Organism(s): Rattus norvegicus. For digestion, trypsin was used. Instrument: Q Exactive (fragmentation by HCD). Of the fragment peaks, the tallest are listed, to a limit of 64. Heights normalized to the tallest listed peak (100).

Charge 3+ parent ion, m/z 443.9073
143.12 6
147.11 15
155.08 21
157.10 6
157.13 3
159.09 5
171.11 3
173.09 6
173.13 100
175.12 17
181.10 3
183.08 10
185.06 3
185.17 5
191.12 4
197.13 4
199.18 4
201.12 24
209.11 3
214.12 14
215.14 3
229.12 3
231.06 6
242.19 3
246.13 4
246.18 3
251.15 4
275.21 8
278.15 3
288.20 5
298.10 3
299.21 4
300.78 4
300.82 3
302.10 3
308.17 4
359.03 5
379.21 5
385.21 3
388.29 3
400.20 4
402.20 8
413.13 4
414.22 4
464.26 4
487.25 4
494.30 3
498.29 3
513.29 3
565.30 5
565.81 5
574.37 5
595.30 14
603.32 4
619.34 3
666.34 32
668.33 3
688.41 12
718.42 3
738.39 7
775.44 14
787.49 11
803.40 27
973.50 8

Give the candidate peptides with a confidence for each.
SLGVGLHAFC[Carbamidomethyl]IR, probability 99%

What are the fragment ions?
a2+	173.13
y5+	666.34
y6+	803.40
b2+	201.12
y1+	175.12
int GVG	214.12
y4+	595.30
y8+	973.50
y6++	402.20
int GV	157.10
y2+	288.20
int GLHA	379.21
y10++	565.30
int GLH	308.17
int LH	251.15
y8++	487.25
int HA	209.11
Likely co-fragmented peptide: IGVDLIMK, charge 2, m/z 444.76; its peaks: y1+ 147.11, b2+ 171.11, y2+ 278.15, b4+ 385.21, b5+ 498.29, y5+ 619.34, y6+ 718.42, y7+ 775.44